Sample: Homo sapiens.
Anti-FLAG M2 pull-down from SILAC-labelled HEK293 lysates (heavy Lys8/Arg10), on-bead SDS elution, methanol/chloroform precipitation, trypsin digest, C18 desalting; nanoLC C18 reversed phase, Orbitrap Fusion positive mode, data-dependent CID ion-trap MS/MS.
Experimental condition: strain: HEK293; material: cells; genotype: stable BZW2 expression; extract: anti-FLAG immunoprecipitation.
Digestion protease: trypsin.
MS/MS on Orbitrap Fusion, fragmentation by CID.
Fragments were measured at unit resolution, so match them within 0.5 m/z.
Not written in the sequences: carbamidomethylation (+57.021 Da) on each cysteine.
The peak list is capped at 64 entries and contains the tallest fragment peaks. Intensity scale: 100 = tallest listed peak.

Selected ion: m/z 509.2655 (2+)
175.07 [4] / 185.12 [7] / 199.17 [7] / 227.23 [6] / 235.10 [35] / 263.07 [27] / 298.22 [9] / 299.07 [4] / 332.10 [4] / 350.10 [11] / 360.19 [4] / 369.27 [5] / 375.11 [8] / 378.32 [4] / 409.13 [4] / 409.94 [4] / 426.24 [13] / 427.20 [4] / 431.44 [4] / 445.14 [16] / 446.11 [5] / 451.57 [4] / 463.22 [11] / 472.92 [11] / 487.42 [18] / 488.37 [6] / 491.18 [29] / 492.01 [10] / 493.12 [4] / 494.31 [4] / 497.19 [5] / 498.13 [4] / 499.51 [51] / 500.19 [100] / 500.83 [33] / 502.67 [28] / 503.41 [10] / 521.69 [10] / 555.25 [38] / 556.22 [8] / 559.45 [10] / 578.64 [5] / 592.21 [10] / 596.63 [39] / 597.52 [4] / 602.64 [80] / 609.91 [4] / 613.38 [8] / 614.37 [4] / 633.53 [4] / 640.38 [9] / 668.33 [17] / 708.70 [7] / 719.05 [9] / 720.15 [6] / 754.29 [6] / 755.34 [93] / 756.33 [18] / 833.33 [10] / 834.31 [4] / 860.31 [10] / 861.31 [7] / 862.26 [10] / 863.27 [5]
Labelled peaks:
m/z 185.12: y1
m/z 235.10: a2
m/z 263.07: b2
m/z 298.22: y2
m/z 332.10: b3-H2O
m/z 350.10: b3
m/z 378.32: y6²⁺
m/z 409.13: y3-NH3
m/z 426.24: y3
m/z 427.20: y3+i
m/z 445.14: b4-H2O
m/z 446.11: b4-H2O+i
m/z 463.22: b4
m/z 500.19: p-H2O²⁺
m/z 555.25: y4
m/z 556.22: y4+i
m/z 592.21: b5
m/z 668.33: y5
m/z 755.34: y6
m/z 756.33: y6+i
m/z 833.33: b7
m/z 834.31: b7+i
Peptide matches: {"DFSLEQLR(+10.01)": "99%"}
Modifications: a heavy SILAC label on R8 | Formula: C38[13C]6H70N8[15N]4O15 | Theoretical neutral mass: 1016.5166 Da | Error: -0.2 ppm | Bonds covered: 6 of 7 | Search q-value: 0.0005 | From protein: Membrane-associated progesterone receptor component 2 (PGRMC2, O15173) | Position in protein: 102-109 | Neutral mass: 1016.516 Da